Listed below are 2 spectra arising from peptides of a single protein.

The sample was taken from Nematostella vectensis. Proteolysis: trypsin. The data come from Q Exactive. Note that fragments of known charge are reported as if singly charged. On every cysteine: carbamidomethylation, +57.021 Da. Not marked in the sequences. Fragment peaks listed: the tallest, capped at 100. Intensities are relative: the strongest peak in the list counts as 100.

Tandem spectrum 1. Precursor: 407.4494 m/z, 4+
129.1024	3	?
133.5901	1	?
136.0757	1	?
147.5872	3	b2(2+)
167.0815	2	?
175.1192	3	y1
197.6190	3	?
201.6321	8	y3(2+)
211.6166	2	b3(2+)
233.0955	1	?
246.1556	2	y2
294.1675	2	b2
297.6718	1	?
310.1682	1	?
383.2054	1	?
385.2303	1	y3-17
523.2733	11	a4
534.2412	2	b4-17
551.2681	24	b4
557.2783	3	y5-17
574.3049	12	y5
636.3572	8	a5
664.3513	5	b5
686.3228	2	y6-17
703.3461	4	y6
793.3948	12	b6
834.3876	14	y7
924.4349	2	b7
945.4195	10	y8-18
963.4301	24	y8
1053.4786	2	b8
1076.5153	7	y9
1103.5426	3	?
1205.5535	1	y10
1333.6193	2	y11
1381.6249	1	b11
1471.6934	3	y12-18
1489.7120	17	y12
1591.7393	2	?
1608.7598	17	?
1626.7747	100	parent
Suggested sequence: HRQEIEMEGDRAR - 0.99

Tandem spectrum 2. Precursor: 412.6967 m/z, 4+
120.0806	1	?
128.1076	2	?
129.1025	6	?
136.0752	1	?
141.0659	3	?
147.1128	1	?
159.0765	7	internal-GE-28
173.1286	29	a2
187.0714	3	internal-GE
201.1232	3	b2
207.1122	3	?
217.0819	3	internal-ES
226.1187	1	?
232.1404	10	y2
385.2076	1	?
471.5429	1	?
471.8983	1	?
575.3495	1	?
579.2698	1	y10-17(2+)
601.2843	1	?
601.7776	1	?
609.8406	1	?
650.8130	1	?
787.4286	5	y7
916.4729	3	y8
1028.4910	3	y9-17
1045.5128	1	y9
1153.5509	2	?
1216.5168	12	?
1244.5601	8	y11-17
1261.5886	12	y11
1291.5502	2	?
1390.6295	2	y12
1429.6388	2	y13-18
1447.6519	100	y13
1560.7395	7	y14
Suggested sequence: SLGESEEERRGADGR - 0.99

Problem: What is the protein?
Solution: CEP250 coiled coil domain-containing protein (NEMVEDRAFT_v1g165346, A7S1K9).

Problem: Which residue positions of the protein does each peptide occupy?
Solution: SLGESEEERRGADGR (62-76), HRQEIEMEGDRAR (452-464).

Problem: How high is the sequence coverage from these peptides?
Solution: Residue count: 28 covered of 586 total (5%).